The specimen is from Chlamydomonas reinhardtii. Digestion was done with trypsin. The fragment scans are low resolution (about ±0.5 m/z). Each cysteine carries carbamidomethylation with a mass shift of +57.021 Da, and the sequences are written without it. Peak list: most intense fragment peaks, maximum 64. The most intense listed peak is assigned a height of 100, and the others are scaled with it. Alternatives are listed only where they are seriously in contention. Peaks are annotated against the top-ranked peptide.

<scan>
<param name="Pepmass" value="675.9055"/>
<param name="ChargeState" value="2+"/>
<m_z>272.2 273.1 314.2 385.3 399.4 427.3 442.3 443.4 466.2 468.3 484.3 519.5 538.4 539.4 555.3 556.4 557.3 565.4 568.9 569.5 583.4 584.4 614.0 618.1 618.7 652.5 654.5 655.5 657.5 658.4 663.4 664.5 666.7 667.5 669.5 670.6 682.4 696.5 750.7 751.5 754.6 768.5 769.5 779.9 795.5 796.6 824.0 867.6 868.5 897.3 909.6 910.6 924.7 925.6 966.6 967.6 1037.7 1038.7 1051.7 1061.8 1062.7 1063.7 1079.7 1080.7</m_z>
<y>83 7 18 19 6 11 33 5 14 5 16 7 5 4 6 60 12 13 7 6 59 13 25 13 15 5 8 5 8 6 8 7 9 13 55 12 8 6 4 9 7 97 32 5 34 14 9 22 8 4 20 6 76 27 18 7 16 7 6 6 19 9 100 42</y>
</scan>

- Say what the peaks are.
  272.2: y2; 385.3: y3; 442.3: y4; 556.4: y5; 669.5: y6; 768.5: y7; 867.6: y8; 924.7: y9; 1037.7: y10; 519.5: y10^2+; 568.9: y11^2+; 314.2: b3; 427.3: b4; 484.3: b5; 583.4: b6; 682.4: b7; 795.5: b8; 909.6: b9; 966.6: b10; 1079.7: b11; 538.4: y5-18; 652.5: y6-17; 751.5: y7-17; 565.4: b6-18; 1061.8: b11-18; 1062.7: b11-17; 399.4: a4; 654.5: a7; 1051.7: a11; 443.4: y4 isotope; 557.3: y5 isotope; 584.4: b6 isotope; 670.6: y6 isotope; 769.5: y7 isotope; 796.6: b8 isotope; 868.5: y8 isotope; 910.6: b9 isotope; 925.6: y9 isotope; 967.6: b10 isotope; 1038.7: y10 isotope; 1063.7: b11-17 isotope; 1080.7: b11 isotope

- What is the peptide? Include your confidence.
  * VDVLGVVINGLPR (prob. 0.99)

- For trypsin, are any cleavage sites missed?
  No, none.